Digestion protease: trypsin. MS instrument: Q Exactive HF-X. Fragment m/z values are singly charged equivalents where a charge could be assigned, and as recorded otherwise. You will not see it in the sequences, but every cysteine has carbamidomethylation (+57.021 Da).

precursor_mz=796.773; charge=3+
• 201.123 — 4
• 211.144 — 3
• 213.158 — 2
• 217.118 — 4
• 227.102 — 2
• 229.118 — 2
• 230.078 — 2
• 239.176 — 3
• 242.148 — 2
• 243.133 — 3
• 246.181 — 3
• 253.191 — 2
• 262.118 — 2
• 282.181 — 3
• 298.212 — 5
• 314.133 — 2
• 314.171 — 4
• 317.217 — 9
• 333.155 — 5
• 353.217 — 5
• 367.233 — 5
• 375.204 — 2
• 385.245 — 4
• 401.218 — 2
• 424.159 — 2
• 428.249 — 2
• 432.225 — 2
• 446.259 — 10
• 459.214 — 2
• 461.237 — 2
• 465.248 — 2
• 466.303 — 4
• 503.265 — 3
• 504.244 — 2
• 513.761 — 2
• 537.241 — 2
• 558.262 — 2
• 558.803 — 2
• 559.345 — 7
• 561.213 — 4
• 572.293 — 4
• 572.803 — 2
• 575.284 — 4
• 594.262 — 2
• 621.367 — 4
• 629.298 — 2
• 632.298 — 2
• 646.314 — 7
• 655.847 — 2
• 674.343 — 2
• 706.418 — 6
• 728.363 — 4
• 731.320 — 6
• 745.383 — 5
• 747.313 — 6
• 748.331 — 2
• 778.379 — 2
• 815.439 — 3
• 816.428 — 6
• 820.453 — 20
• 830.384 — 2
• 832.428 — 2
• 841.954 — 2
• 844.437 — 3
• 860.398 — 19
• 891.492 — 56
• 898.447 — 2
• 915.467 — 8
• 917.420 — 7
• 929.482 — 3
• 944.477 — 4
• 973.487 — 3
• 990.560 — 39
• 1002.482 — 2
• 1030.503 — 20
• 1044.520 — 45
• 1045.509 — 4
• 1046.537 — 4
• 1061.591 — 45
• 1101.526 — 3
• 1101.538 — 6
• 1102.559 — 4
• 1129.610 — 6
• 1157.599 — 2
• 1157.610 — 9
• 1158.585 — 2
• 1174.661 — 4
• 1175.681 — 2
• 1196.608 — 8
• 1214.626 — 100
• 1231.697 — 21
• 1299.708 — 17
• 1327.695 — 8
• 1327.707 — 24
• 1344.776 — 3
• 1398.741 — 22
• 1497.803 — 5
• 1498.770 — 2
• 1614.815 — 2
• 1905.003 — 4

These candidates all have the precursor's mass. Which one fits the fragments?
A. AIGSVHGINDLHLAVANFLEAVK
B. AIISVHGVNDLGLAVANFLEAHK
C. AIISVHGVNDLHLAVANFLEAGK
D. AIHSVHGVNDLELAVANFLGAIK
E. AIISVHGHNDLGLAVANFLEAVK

The answer is E. Tally of matched b and y ions: 17 for A, 9 for B, 7 for C, 6 for D and 26 for E.

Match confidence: secure, 99%
Ion assignments: 201.123 -> internal IS, 229.118 -> internal DL, 230.078 -> internal ND, 242.148 -> internal GLA, 243.133 -> internal LE, 246.181 -> y2, 262.118 -> internal NF, 298.212 -> b3, 314.171 -> internal LEA, 317.217 -> y3, 333.155 -> internal ANF, 367.233 -> b4-H2O, 375.204 -> internal NFL, 385.245 -> b4, 424.159 -> internal GHND, 428.249 -> y4-H2O, 432.225 -> internal VANF, 446.259 -> y4, 461.237 -> internal FLEA, 465.248 -> b9^2, 466.303 -> b5-H2O, 504.244 -> internal NFLE, 513.761 -> b10-H2O^2, 559.345 -> y5, 621.367 -> b6, 655.847 -> b13-NH3^2, 706.418 -> y6, 815.439 -> b8, 820.453 -> y7, 841.954 -> b17^2, 891.492 -> y8, 929.482 -> b9, 944.477 -> y18-NH3^2, 990.560 -> y9, 1044.520 -> b10, 1061.591 -> y10, 1129.610 -> a11, 1157.610 -> b11, 1174.661 -> y11, 1196.608 -> b12-H2O, 1214.626 -> b12, 1231.697 -> y12, 1299.708 -> a13, 1327.707 -> b13, 1344.776 -> y13, 1398.741 -> b14, 1497.803 -> b15, 1905.003 -> y18